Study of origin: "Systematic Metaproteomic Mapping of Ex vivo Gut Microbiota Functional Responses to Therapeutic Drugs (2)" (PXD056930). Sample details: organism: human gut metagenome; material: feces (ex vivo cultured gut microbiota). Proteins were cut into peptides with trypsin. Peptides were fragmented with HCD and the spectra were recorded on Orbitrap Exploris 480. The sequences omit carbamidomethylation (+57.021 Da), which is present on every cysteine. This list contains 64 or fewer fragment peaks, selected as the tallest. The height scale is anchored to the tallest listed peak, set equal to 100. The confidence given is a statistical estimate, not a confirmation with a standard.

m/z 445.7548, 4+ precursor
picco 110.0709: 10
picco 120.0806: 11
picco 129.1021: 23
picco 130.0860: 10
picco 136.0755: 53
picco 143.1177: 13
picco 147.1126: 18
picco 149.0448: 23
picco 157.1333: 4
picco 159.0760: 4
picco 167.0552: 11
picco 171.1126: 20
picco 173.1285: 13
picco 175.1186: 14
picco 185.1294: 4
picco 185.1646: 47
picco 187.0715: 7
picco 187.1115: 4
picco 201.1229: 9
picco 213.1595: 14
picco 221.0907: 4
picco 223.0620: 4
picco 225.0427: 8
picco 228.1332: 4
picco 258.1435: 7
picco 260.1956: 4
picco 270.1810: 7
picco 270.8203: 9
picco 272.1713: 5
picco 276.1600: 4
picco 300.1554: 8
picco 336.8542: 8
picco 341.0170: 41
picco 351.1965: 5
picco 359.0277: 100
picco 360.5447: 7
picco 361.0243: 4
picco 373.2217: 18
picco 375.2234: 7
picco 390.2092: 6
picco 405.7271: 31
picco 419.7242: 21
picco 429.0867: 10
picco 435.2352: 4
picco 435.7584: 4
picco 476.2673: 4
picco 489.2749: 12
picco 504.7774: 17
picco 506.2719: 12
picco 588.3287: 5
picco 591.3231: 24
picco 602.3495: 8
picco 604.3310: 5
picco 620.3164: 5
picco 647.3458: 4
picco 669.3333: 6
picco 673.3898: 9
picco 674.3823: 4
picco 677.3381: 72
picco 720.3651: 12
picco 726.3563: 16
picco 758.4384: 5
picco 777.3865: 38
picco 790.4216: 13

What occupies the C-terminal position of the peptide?
It is lysine (K).

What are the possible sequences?
HVRPNPHLGVAGGIVEK (confidence 99%)

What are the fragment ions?
110.0709: imm H | 129.1021: y1-H2O | 130.0860: y1-NH3 | 147.1126: y1 | 258.1435: y2-H2O | 336.8542: b9+++ | 351.1965: b6++ | 360.5447: y11+++ | 375.2234: y3 | 419.7242: b7++ | 476.2673: b8++ | 504.7774: b9++ | 602.3495: y6 | 604.3310: b5 | 673.3898: y7
Likely co-fragmented peptide: VLGMVTNR (2+, m/z 445.25): 175.1186: y1 | 213.1595: b2 | 270.1810: b3 | 390.2092: y3 | 489.2749: y4 | 620.3164: y5 | 677.3381: y6 | 790.4216: y7